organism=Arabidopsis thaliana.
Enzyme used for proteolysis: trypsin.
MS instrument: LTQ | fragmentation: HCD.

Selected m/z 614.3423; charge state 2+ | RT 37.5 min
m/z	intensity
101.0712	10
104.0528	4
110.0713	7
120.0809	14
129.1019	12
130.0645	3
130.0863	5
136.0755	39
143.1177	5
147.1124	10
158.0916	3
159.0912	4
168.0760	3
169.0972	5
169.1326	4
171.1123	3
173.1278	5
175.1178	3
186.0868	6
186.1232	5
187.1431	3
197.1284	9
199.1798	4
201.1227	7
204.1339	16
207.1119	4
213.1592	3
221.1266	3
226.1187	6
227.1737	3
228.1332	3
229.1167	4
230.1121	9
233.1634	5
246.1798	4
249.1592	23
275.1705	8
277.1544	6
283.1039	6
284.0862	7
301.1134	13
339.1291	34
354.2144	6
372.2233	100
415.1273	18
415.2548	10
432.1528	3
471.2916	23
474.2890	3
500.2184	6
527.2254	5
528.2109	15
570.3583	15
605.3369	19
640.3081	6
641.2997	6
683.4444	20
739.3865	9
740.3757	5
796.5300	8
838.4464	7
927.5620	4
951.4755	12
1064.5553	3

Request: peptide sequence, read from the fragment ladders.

For precursor m/z 614.3423 and charge 2+: neutral mass 1226.670 Da.

y-ion ladder, read starting at the C-terminus, from H2O plus a proton (19.018):
y1 147.1124: +128.0946 = K
y2 204.1339: +57.0215 = G
y3 275.1705: +71.0366 = A
y4 372.2233: +97.0528 = P
y5 471.2916: +99.0683 = V
y6 570.3583: +99.0667 = V
y7 683.4444: +113.0861 = L/I
y8 796.5300: +113.0856 = L/I
y9 927.5620: +131.0320 = M
Spacing between the final y ion and MH+: 300.12 = a gap that fits H + Y, or N + W (order open)

b series from the N-terminal end, starting value H+ (1.007):
b2 186.0868: +185.0795 = a gap that fits A + N, or G + Q (order open)
b3 301.1134: +115.0266 = D
b4 432.1528: +131.0394 = M

Combined: <gap 185.0795>DMLLVVPAGK. These steps give only the mass of each gap. Each L may be isoleucine.

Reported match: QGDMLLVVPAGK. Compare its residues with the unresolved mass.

The gap of 185.0795 is QG, calculated 185.080.
Peptide mass: 1226.669 Da (calculated).

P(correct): 99%
Assignments: [(372.2233, "y4"), (471.2916, "y5"), (683.4444, "y7"), (605.3369, "prec-H2O²⁺"), (415.1273, "b4-NH3"), (204.1339, "y2"), (570.3583, "y6"), (528.2109, "b5-NH3"), (301.1134, "b3"), (129.1019, "y1-H2O"), (101.0712, "a1"), (147.1124, "y1"), (197.1284, "int VP"), (796.5300, "y8"), (275.1705, "y3"), (838.4464, "b8-H2O"), (284.0862, "b3-NH3"), (186.0868, "b2"), (354.2144, "y4-H2O"), (640.3081, "b6-H2O"), (641.2997, "b6-NH3"), (283.1039, "b3-H2O"), (226.1187, "int PAG"), (186.1232, "y2-H2O"), (527.2254, "b5-H2O"), (130.0863, "y1-NH3"), (169.0972, "int PA"), (169.1326, "int VP-CO"), (927.5620, "y9"), (104.0528, "immonium M"), (199.1798, "int LL-CO"), (213.1592, "int LV"), (227.1737, "int LL"), (158.0916, "a2"), (168.0760, "b2-H2O"), (432.1528, "b4")]